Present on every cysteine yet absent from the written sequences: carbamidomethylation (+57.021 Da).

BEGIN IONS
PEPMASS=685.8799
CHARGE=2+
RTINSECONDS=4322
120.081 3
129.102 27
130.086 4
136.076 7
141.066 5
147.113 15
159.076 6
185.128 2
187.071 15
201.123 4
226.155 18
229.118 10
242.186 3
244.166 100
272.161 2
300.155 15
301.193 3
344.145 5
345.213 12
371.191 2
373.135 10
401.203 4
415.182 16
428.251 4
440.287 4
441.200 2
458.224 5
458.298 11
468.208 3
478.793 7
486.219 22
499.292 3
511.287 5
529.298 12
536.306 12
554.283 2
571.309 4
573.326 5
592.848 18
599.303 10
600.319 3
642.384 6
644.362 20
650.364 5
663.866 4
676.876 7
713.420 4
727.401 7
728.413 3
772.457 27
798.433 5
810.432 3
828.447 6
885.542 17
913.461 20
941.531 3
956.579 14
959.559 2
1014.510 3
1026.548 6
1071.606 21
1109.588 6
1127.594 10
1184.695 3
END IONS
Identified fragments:
129.10 → y1-H2O
130.09 → y1-NH3
147.11 → y1
159.08 → a2
185.13 → internal-AL
187.07 → b2
201.12 → internal-DI-CO
226.16 → y2-H2O
229.12 → internal-DI
242.19 → internal-LK
244.17 → y2
272.16 → a3
300.16 → b3
344.15 → internal-DID
345.21 → y3
401.20 → internal-ADIT
415.18 → b4
428.25 → internal-DALK
440.29 → y4-H2O
458.22 → a5
458.30 → y4
468.21 → b5-H2O
478.79 → y9(2+)
486.22 → b5
536.31 → y10(2+)
571.31 → a6
573.33 → y5
592.85 → y11(2+)
599.30 → b6
644.36 → y6
650.36 → y12(2+)
676.88 → precursor-H2O(2+)
727.40 → b7
772.46 → y7
798.43 → b8
885.54 → y8
913.46 → b9
956.58 → y9
1026.55 → b10
1071.61 → y10
1109.59 → b11-H2O
1127.59 → b11
1184.70 → y11
Rank 1: ADIDALKADITPK [0.99]
PTMs: none; Calculated mass: 1369.7453 Da; Error: -0.0 ppm; Explained intensity: 85%; Cleavages seen: 12 of 12; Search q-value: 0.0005; From protein: Apolipoprotein A-I (LOC127362115, A0A8P4GDQ8); Protein positions: 108-120; Species: Dicentrarchus labrax; Termini: one end was not made by the enzyme; Residues whose order the peaks leave open: none

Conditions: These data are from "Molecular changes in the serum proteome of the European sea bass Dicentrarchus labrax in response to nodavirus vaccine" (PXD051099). This one is from Dicentrarchus labrax. Sample conditions: material: blood serum. Digestion enzyme: trypsin. The measurements were made on Orbitrap Exploris 480.